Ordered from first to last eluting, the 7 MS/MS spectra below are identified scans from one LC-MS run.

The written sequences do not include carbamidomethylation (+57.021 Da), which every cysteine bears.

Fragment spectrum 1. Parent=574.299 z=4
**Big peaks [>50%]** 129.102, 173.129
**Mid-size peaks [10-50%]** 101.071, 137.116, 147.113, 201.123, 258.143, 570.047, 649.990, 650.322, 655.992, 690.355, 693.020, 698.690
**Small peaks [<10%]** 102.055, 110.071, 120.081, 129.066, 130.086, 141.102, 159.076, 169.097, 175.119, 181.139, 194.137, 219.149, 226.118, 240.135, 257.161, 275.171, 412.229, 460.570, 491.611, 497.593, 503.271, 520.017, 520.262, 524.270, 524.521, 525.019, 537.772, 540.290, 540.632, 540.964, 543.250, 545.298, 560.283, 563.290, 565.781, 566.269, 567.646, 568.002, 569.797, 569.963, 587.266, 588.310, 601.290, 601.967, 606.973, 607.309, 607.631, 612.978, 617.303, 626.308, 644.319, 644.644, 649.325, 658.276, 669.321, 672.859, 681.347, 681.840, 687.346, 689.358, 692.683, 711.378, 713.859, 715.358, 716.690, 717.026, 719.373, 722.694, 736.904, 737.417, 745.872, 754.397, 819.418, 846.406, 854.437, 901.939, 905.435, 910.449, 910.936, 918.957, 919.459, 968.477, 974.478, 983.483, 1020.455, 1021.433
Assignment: TVKEEAEKPEREAKEQHQK (0.99)
Theoretical neutral mass: 2293.1662 Da; Matched intensity: 60%; From protein: Glucosidase 2 subunit beta (PRKCSH, P14314); Observed mass: 2293.167 Da
Annotation: 101.071: imm(Q), 102.055: imm(E), 110.071: imm(H), 129.102: y_1-H2O+, 130.086: y_1-NH3+, 147.113: y_1+, 173.129: a_2+, 201.123: b_2+, 257.161: y_2-H2O+, 258.143: y_2-NH3+, 275.171: y_2+, 412.229: y_3+, 460.570: y_11+++, 503.271: y_12+++, 524.270: y_17++++, 524.521: y_17++++ M+1, 540.290: y_4+, 569.797: prec-H2O++++, 569.963: y_14+++, 570.047: prec-NH3++++, 612.978: y_15+++, 655.992: y_16+++, 681.347: y_11-H2O++, 681.840: y_11-NH3++, 690.355: y_11++, 698.690: y_17+++, 711.378: internal-PEREAK, 713.859: b_12++, 716.690: b_18+++, 717.026: b_18+++ M+1, 754.397: y_12++, 854.437: y_14++, 910.449: y_15-NH3++, 918.957: y_15++, 919.459: y_15++ M+1, 974.478: y_16-H2O++, 983.483: y_16++

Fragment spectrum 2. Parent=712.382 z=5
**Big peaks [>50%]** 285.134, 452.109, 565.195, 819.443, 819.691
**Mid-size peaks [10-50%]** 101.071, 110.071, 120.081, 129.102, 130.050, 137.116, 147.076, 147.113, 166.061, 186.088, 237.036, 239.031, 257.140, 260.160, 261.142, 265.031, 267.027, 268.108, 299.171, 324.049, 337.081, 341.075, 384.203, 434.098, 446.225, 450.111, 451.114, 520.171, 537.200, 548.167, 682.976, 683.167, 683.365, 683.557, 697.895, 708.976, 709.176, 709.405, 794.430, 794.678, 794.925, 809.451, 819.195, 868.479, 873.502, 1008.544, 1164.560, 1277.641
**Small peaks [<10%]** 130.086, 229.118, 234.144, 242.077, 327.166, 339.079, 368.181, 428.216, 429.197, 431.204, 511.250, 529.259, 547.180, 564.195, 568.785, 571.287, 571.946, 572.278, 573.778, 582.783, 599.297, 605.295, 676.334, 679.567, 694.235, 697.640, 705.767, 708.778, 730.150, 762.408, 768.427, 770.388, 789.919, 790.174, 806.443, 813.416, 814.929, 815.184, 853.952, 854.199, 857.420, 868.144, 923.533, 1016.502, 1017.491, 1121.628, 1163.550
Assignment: FHVEEEGKGKDASGNKVKAEPAKIEAFRASLSK (0.90)
Theoretical neutral mass: 3556.8638 Da; Matched intensity: 25%; From protein: Phosphoglycerate kinase 1 (PGK1, P00558); Observed mass: 3556.874 Da
Annotation: 110.071: imm(H), 120.081: imm(F), 129.102: y_1-H2O+, 130.086: y_1-NH3+, 147.113: y_1+, 234.144: y_2+, 257.140: a_2+, 285.134: b_2+, 384.203: b_3+, 571.287: b_10++, 571.946: b_16+++, 572.278: b_16+++ M+1, 708.778: prec-H2O^5, 708.976: prec-NH3^5, 709.176: prec-NH3^5 M+1, 709.405: y_13++, 770.388: b_22+++, 806.443: y_23+++, 809.451: y_15++, 857.420: b_16++, 868.144: y_25+++, 868.479: y_25+++ M+1, 873.502: y_16++, 1008.544: y_9+, 1121.628: y_10+

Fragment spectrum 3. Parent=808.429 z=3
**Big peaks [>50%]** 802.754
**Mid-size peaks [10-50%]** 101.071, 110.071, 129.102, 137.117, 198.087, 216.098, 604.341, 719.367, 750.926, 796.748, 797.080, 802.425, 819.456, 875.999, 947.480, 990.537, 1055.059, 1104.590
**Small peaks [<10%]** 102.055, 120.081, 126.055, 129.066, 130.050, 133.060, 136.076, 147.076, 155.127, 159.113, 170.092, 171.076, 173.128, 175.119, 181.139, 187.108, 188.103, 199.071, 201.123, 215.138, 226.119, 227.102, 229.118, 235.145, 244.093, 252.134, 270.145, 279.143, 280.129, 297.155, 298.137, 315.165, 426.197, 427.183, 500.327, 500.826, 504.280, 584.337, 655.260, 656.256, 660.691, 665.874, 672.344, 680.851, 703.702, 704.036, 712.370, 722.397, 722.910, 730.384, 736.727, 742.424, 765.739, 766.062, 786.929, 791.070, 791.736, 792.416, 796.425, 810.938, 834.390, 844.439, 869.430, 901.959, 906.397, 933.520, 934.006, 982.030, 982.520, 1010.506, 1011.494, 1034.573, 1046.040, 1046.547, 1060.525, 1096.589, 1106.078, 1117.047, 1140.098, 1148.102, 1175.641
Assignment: QSVENDIHGLRKVIDDTNITR (0.99)
Theoretical neutral mass: 2422.2564 Da; Matched intensity: 72%; From protein: Keratin, type I cytoskeletal 18 (KRT18, P05783); Observed mass: 2422.265 Da
Annotation: 101.071: a_1+, 102.055: imm(E), 110.071: imm(H), 159.113: internal-SV-CO, 175.119: y_1+, 187.108: internal-SV, 188.103: a_2+, 198.087: b_2-H2O+, 199.071: b_2-NH3+, 201.123: internal-VE-CO, 215.138: internal-IT, 216.098: b_2+, 229.118: internal-VE, 244.093: internal-EN, 297.155: b_3-H2O+, 298.137: b_3-NH3+, 315.165: b_3+, 426.197: b_4-H2O+, 427.183: b_4-NH3+, 604.341: y_5+, 655.260: b_6-H2O+, 656.256: b_6-NH3+, 665.874: y_11++, 680.851: b_12-NH3++, 703.702: y_18+++, 704.036: y_18+++ M+1, 719.367: y_6+, 730.384: b_13-NH3++, 736.727: y_19+++, 750.926: y_13++, 765.739: y_20+++, 786.929: b_14-NH3++, 802.425: prec-H2O+++, 802.754: prec-NH3+++, 810.938: y_14-NH3++, 819.456: y_14++, 834.390: y_7+, 844.439: b_15-NH3++, 875.999: y_15++, 901.959: b_16-NH3++, 906.397: b_8-NH3+, 933.520: y_16++, 947.480: y_8+, 982.030: y_17-NH3++, 990.537: y_17++, 1046.040: y_18-H2O++, 1046.547: y_9+, 1055.059: y_18++, 1104.590: y_19++, 1148.102: y_20++

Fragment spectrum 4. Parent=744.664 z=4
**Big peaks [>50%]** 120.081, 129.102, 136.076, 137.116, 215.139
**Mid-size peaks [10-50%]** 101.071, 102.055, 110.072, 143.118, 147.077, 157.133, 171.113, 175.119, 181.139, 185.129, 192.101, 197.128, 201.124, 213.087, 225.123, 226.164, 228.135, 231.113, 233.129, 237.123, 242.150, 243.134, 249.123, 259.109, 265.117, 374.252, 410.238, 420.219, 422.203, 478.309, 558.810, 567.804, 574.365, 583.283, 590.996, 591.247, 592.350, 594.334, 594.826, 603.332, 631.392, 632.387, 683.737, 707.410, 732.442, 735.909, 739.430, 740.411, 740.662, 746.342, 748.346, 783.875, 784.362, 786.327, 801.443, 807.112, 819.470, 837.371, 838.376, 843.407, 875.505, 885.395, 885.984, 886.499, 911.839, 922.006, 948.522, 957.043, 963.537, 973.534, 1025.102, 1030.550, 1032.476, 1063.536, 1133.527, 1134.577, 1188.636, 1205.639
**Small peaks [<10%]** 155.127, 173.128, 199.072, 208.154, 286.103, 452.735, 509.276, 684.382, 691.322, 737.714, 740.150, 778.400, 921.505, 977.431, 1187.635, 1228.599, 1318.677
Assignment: ELSDIAHRIVAPGKGILAADESTGSIAKR (0.90)
Theoretical neutral mass: 2974.6200 Da; Matched intensity: 36%; From protein: Fructose-bisphosphate aldolase A (ALDOA, P04075); Observed mass: 2974.627 Da
Annotation: 102.055: a_1+, 110.072: imm(H), 175.119: y_1+, 215.139: a_2+, 225.123: b_2-H2O+, 243.134: b_2+, 374.252: y_3+, 410.238: y_8++, 452.735: b_8-H2O++, 509.276: b_9-H2O++, 558.810: b_10-H2O++, 574.365: y_5+, 590.996: y_18+++, 594.334: b_11-H2O++, 594.826: b_11-NH3++, 603.332: b_11++, 631.392: y_6+, 732.442: y_7+, 735.909: b_14-NH3++, 740.150: prec-H2O++++, 740.411: prec-NH3++++, 740.662: prec-NH3++++ M+1, 801.443: b_24+++, 819.470: y_8+, 885.984: y_18++, 911.839: y_27+++, 921.505: y_19++, 922.006: y_19++ M+1, 948.522: y_9+, 957.043: b_19++, 1063.536: y_10+, 1134.577: y_11+, 1187.635: b_11-H2O+, 1188.636: b_11-NH3+, 1318.677: y_13+

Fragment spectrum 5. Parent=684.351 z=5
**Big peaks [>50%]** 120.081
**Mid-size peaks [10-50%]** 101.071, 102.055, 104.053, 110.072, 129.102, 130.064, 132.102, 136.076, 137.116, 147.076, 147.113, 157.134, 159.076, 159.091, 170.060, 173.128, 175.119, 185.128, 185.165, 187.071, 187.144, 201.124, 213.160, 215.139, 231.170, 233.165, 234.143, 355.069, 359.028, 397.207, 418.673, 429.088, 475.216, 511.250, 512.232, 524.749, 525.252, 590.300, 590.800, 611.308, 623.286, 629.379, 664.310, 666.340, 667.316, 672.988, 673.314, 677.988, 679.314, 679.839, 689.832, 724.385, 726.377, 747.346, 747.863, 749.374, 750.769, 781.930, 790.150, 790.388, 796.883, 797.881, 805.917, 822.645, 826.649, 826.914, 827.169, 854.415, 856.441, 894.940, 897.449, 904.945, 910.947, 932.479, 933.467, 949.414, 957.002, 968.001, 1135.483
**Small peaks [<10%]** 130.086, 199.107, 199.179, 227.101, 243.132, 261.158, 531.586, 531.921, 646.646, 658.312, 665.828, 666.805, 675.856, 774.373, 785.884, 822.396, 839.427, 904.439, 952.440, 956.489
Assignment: LFDANKDRFNHFSLTLNTNHGHILVDYSK isolated at M+1 (0.90)
Theoretical neutral mass: 3415.7062 Da; Matched intensity: 29%; From protein: Glucose-6-phosphate isomerase (GPI, P06744); Observed mass: 3416.719 Da (M+1 peak)
Annotation: 110.072: imm(H), 120.081: imm(F), 129.102: y_1-H2O+, 130.086: y_1-NH3+, 136.076: imm(Y), 147.113: y_1+, 199.107: y_3++, 233.165: a_2+, 234.143: y_2+, 261.158: b_2+, 397.207: y_3+, 512.232: y_4+, 531.586: b_13+++, 531.921: b_13+++ M+1, 611.308: y_5+, 679.839: b_11++, 724.385: y_6+, 749.374: y_13++, 796.883: b_13++, 805.917: y_14++, 856.441: y_15++, 894.940: b_15-H2O++, 956.489: y_17++

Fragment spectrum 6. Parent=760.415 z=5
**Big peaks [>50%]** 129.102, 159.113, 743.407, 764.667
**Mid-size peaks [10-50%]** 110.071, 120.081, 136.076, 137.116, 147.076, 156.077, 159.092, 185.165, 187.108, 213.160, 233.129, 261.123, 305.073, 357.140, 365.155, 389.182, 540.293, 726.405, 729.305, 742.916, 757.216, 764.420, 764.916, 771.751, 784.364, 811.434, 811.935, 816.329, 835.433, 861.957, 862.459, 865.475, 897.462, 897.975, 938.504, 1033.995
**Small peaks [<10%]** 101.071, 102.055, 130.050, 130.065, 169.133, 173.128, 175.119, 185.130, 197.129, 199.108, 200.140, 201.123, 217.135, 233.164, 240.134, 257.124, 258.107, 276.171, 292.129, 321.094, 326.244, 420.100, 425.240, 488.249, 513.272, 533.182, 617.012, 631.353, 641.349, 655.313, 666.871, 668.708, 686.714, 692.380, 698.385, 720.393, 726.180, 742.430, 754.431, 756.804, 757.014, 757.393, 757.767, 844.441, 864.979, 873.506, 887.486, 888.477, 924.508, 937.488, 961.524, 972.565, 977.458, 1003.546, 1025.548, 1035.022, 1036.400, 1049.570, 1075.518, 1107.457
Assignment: SRLTVADIRKQSEPFFKATPEEKLKLEDFFAR isolated at M+1 (0.90)
Theoretical neutral mass: 3796.0312 Da; Matched intensity: 31%; From protein: Glucose-6-phosphate 1-dehydrogenase (G6PD, P11413); Observed mass: 3797.039 Da (M+1 peak)
Annotation: 101.071: imm(Q), 102.055: imm(E), 120.081: imm(F), 175.119: y_1+, 513.272: y_8++, 540.293: y_4+, 641.349: y_16+++, 655.313: y_5+, 668.708: b_17+++, 692.380: b_18+++, 698.385: y_11++, 742.916: b_13++, 743.407: b_7+, 756.804: prec-NH3^5, 771.751: y_19+++, 784.364: y_6+, 811.434: y_13++, 811.935: y_13++ M+1, 844.441: b_22+++, 861.957: y_14++, 862.459: y_14++ M+1, 864.979: b_15++, 865.475: b_15++ M+1, 888.477: y_15-H2O++, 897.462: y_7+, 938.504: b_16++, 961.524: y_16++, 1025.548: y_8+

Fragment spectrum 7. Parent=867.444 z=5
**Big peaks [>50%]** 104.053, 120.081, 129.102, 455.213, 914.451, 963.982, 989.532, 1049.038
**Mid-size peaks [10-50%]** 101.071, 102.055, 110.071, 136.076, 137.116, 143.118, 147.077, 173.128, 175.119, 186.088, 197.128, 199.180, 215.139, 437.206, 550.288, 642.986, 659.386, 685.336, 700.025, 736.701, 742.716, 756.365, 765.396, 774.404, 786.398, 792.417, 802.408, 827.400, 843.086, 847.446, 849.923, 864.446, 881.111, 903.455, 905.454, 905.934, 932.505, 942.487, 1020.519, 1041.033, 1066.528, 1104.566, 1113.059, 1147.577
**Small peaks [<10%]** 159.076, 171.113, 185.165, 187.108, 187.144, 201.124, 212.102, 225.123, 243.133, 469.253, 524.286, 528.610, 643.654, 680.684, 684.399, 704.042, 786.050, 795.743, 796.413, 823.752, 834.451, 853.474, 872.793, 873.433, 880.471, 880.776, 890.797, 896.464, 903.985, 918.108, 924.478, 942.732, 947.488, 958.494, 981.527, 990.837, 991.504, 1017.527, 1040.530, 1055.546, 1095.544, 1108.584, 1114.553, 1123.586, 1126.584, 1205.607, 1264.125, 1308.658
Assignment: [-17.0265]-QLETLGQEKLKLEAELGNMQGLVEDFKNKYEDEINKR (0.99)
Theoretical neutral mass: 4332.1948 Da; Matched intensity: 68%; From protein: Keratin, type II cytoskeletal 8 (KRT8, P05787); Observed mass: 4332.184 Da
Annotation: 101.071: imm(Q), 102.055: imm(E), 104.053: imm(M), 120.081: imm(F), 136.076: imm(Y), 143.118: internal-LG-CO, 171.113: internal-LG, 175.119: y_1+, 186.088: internal-GQ, 187.144: internal-TL-CO, 197.128: a_2+, 215.139: internal-TL, 225.123: b_2+, 243.133: internal-LE, 437.206: b_4-H2O+, 455.213: b_4+, 528.610: y_12+++, 550.288: b_5-H2O+, 642.986: y_15+++, 659.386: y_5+, 680.684: y_16+++, 765.396: b_21+++, 774.404: y_6+, 786.050: y_19+++, 792.417: y_12++, 843.086: y_21+++, 847.446: b_15++, 849.923: y_13++, 880.776: y_22+++, 881.111: y_22+++ M+1, 903.455: y_7+, 903.985: b_16++, 905.454: y_14-H2O++, 905.934: y_14-NH3++, 914.451: y_14++, 932.505: b_17++, 963.982: y_15++, 989.532: b_18++, 1020.519: y_16++, 1040.530: y_17-NH3++, 1041.033: y_17-NH3++ M+1, 1049.038: y_17++, 1066.528: y_8+, 1104.566: y_18-NH3++, 1108.584: y_28+++, 1113.059: y_18++, 1123.586: b_10+, 1147.577: b_21++, 1264.125: y_21++, 1308.658: y_10+

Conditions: The specimen is from Homo sapiens. Conditions of this sample: strain: MCF-7; material: cell lysate; method: SILAC, Q Exactive; silac pair: MCF-7 vs MCF-7 control. Proteolytic enzyme: trypsin. The data were collected using HCD fragmentation.